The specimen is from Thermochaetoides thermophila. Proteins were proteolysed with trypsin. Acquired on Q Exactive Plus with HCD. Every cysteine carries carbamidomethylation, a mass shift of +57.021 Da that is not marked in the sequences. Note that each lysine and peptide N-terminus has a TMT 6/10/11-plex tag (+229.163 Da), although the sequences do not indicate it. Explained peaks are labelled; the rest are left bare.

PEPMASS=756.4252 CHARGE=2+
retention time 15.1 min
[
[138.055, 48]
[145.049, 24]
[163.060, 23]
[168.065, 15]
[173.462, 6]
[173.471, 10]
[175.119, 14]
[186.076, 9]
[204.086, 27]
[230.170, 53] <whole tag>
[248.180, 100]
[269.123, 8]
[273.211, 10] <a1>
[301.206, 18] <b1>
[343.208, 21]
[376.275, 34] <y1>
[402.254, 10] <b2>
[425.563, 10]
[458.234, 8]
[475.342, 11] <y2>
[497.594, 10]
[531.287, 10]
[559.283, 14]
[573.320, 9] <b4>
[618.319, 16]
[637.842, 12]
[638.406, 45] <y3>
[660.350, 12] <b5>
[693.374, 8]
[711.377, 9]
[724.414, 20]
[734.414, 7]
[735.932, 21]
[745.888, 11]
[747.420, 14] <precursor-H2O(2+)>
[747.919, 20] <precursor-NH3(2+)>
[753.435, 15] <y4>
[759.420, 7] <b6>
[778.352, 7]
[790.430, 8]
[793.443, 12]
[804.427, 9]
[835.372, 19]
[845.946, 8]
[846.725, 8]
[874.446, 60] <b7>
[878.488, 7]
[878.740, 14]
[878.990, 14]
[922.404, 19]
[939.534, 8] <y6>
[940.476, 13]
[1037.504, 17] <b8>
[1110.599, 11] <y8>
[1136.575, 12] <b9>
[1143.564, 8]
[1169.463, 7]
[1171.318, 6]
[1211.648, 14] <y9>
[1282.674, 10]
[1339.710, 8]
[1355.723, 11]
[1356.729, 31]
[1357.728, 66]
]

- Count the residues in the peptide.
  10 residues long.

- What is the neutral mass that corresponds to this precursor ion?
  1510.836 Da; that is (m/z − 1.00728) times 2.

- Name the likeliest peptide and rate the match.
  ATGNSVDYVK (confidence 99%)

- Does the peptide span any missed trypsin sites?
  None were missed.